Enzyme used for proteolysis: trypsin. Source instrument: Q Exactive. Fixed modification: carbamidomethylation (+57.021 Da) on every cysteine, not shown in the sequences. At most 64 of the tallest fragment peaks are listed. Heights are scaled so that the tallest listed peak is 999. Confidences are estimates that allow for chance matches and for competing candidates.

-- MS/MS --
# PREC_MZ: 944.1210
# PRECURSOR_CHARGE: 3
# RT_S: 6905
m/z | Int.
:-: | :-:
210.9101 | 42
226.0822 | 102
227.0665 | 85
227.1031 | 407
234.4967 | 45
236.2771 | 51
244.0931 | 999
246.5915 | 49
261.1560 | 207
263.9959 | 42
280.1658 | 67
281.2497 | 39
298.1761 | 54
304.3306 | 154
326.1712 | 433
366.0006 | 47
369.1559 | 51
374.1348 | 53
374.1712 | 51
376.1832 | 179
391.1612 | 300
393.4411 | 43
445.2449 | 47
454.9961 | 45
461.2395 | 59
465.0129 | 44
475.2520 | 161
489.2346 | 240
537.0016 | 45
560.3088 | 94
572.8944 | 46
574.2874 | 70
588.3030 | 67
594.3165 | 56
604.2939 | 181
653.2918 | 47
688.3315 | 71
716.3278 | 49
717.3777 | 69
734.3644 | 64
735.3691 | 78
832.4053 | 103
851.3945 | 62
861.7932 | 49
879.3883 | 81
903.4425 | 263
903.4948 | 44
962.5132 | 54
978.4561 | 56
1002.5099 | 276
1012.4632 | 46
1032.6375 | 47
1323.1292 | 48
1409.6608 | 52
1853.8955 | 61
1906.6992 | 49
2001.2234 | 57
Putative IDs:
#1 DQFPEVYVPTVFENYVADIEVDNK [firm]
PTMs: none
Calculated monoisotopic mass: 2829.3385 Da
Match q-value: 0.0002
Identified fragments:
244.0931: b2
326.1712: internal-PEV
227.1031: internal-PE
391.1612: b3
1002.5099: y9
903.4425: y8
489.2346: internal-PEVY
261.1560: y2
604.2939: y5
376.1832: y3
475.2520: y4
832.4053: y7
226.0822: b2-H2O
227.0665: b2-NH3
879.3883: b7
688.3315: a6
574.2874: y10-H2O(2+)
717.3777: y6
280.1658: internal-VPT-H2O
588.3030: internal-PEVYV
851.3945: a7
461.2395: internal-YVPT
978.4561: b8
298.1761: internal-VPT
374.1348: b3-NH3
374.1712: internal-FPE
716.3278: b6
445.2449: internal-PTVF